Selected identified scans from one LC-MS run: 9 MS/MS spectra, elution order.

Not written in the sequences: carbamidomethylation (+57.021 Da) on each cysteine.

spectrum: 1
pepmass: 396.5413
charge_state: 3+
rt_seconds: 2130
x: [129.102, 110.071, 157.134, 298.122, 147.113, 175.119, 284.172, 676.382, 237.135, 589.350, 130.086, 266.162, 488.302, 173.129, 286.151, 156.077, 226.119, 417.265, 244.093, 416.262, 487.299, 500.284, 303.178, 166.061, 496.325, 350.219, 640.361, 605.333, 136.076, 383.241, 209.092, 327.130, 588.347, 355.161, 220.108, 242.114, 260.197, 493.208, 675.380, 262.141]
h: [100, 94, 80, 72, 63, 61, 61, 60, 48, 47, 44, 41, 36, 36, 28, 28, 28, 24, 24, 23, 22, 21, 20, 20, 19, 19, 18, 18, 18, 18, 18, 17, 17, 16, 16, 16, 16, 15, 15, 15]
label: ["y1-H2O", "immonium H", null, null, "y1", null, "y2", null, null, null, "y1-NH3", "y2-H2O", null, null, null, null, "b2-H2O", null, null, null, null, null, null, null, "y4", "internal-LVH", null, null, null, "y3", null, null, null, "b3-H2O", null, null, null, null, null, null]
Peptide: DKETSMLVHK, fairly high, 90%
Theoretical neutral mass: 1186.6016 Da; Bond coverage: 4 of 9; Protein: Ribonuclease R (rnr, D5RAL6); Neutral mass: 1186.602 Da

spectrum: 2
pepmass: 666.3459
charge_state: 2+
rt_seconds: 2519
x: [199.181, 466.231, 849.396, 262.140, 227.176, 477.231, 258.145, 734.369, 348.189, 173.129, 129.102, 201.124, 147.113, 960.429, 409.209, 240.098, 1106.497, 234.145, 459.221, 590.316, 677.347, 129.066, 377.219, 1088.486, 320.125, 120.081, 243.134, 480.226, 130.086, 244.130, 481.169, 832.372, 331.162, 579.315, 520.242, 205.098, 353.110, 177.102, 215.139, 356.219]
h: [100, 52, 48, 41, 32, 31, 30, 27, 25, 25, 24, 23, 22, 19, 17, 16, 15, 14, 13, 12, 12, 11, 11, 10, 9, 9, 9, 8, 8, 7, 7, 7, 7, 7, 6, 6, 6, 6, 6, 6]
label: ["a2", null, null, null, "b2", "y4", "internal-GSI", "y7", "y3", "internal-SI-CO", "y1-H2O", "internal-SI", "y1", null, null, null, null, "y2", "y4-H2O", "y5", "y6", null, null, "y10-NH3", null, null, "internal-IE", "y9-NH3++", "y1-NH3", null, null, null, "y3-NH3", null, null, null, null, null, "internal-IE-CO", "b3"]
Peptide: LIEQNGSIENSK, high, 99%
Theoretical neutral mass: 1330.6729 Da; Bond coverage: 9 of 11; Protein: Transcriptional regulator, DeoR family (lacR, D5RB96); Neutral mass: 1330.677 Da

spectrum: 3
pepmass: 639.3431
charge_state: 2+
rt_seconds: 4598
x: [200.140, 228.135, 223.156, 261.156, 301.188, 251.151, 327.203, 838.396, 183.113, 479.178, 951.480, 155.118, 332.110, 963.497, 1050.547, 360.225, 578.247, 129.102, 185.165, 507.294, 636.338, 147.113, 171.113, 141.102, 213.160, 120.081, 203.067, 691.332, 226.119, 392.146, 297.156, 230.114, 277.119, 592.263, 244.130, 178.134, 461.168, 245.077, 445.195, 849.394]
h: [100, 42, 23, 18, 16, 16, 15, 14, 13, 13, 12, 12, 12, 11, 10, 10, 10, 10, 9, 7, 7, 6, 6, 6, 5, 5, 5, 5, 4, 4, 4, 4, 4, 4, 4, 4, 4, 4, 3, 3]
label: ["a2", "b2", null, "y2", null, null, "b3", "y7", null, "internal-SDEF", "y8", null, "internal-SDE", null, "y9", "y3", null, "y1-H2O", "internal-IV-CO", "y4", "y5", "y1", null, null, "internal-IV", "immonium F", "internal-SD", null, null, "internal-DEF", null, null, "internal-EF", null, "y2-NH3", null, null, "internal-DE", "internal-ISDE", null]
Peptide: NIVISDEFVNK, high, 99%
Theoretical neutral mass: 1276.6663 Da; Bond coverage: 8 of 10; Protein: Thioredoxin family protein (HMPREF0397_0930, D5RCJ5); Neutral mass: 1276.672 Da

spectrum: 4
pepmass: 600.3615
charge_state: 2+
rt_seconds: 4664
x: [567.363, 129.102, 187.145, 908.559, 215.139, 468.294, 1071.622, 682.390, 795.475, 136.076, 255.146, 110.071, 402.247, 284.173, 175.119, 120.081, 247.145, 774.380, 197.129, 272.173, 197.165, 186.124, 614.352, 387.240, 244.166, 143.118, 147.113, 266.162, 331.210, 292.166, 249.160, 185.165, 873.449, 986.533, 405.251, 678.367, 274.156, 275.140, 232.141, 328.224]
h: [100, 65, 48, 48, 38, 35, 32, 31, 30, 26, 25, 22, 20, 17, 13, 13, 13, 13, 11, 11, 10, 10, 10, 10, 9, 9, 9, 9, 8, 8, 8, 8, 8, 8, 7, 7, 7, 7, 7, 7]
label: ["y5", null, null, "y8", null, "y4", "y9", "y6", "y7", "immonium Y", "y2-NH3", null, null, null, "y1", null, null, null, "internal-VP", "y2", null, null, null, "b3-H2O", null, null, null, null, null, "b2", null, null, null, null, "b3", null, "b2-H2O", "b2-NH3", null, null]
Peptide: KYLLDVPVPR, high, 99%
Theoretical neutral mass: 1198.7074 Da; Bond coverage: 8 of 9; Protein: Beta-eliminating lyase (tnaA, D5RF17); Neutral mass: 1198.708 Da

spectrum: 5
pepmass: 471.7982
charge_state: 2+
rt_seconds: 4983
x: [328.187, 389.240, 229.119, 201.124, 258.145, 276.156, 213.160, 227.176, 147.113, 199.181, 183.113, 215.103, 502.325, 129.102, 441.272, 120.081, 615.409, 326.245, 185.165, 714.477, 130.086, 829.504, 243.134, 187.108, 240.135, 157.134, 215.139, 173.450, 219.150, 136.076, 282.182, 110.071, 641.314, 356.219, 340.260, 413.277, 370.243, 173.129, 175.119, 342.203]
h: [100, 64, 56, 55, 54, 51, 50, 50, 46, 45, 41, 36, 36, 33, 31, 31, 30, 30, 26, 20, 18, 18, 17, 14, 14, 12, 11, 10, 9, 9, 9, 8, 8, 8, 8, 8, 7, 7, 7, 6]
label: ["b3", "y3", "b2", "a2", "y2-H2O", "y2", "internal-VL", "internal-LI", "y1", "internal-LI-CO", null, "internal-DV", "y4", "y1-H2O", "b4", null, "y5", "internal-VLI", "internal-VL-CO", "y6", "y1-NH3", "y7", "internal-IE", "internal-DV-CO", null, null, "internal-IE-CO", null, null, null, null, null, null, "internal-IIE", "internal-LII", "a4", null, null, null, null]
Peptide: LDVLIIEK, high, 99%
Theoretical neutral mass: 941.5797 Da; Bond coverage: 7 of 7; Protein: Putative alkyl hydroperoxide reductase F subunit (trxB, D5RDF1); Neutral mass: 941.582 Da

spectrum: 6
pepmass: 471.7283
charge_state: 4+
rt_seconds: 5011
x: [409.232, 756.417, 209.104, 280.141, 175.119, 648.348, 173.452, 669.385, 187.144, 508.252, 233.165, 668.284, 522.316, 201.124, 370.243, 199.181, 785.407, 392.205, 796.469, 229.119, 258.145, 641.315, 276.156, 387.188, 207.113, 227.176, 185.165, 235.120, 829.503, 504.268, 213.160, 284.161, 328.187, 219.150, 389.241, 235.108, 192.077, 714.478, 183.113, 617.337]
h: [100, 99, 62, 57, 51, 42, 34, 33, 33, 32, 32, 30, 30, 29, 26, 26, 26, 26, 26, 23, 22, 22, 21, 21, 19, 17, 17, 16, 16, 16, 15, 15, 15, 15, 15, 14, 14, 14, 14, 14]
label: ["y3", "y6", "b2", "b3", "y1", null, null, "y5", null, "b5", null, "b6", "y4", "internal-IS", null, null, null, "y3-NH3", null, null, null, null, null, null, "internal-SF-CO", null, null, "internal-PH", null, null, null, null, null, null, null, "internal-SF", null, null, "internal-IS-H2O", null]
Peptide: AHAIDCMDTISFLPHR, high, 99%
Theoretical neutral mass: 1882.8818 Da; Bond coverage: 9 of 15; Protein: L-lactate dehydrogenase (ldh, Q8RED8); Neutral mass: 1882.884 Da
Likely interfering peptide: LDVLIIEK [z=2] - b2 at 229.119, y2 at 276.156, b3 at 328.187, y3 at 389.241, y6 at 714.478, y7 at 829.503

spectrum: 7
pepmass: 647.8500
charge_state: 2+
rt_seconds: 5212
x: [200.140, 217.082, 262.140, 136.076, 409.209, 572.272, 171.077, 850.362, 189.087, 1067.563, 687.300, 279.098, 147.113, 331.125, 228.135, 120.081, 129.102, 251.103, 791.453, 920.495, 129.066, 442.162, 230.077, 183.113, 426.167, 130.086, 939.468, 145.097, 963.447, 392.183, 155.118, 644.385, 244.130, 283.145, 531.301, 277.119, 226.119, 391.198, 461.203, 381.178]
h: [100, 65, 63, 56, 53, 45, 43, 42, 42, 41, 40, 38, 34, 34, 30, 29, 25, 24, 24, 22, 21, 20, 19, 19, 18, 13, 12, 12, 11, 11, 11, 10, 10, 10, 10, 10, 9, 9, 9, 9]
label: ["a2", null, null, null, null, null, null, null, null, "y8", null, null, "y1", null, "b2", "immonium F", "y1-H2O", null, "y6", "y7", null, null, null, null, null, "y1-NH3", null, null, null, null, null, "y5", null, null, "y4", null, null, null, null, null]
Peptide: NIFEFINNRK, high, 99%
Theoretical neutral mass: 1293.6830 Da; Bond coverage: 6 of 9; Protein: Polysaccharide chain length determinant N-terminal domain-containing protein (HMPREF0397_1961, D5RFH6); Neutral mass: 1293.685 Da
Likely interfering peptide: TDNLYDYFDK [z=2] - b2 at 217.082, y2 at 262.140, b3 at 331.125, y3 at 409.209, y4 at 572.272, y5 at 687.300, y6 at 850.362, y7 at 963.447

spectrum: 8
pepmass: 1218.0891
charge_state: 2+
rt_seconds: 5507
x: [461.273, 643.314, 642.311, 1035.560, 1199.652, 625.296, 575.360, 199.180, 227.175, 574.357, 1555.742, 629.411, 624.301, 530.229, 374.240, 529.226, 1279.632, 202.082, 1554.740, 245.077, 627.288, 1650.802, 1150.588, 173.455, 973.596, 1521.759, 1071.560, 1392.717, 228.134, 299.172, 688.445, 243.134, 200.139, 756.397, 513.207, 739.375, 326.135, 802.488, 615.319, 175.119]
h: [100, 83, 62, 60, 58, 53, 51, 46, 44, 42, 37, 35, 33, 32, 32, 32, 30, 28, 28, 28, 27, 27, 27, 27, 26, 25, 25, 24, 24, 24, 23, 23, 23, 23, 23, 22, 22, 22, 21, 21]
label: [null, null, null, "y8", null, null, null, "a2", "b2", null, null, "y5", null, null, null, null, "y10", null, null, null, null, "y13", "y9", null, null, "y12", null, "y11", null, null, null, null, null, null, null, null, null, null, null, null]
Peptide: ILEENWEELEDYQDRNIVK, fairly high, 90%
Theoretical neutral mass: 2434.1652 Da; Bond coverage: 8 of 18; Protein: DUF4357 domain-containing protein (HMPREF0397_1328, D5RDP3); Neutral mass: 2434.164 Da

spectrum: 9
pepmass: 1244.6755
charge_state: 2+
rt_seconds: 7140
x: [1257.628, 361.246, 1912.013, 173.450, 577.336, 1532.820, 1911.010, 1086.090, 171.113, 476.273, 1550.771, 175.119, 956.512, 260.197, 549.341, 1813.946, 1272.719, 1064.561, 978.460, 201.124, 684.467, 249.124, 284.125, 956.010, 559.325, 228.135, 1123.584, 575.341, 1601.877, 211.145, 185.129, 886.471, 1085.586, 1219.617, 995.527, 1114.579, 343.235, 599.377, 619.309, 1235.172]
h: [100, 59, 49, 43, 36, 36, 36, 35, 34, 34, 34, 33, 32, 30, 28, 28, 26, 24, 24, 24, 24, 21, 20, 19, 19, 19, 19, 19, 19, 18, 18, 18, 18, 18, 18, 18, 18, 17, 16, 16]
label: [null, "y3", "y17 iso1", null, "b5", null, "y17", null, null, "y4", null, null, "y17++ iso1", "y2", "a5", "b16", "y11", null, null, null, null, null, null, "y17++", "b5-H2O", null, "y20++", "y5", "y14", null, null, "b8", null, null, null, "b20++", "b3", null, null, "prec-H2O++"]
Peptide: KITFSPPDITDREIAEVVDTLK via the M+1 peak, fairly high, 90%
Theoretical neutral mass: 2486.3268 Da; Bond coverage: 10 of 21; Neutral mass: 2487.336 Da (M+1 peak)

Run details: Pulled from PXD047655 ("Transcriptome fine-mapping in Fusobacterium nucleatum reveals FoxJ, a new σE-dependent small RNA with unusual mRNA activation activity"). Biological source: Fusobacterium nucleatum subsp. nucleatum ATCC 23726. Conditions of this sample: strain: ATCC 23726; material: cells; genome: NZ_CP028109.1. Proteins were proteolysed with trypsin. Fragment spectra were generated by HCD and measured on Orbitrap Fusion.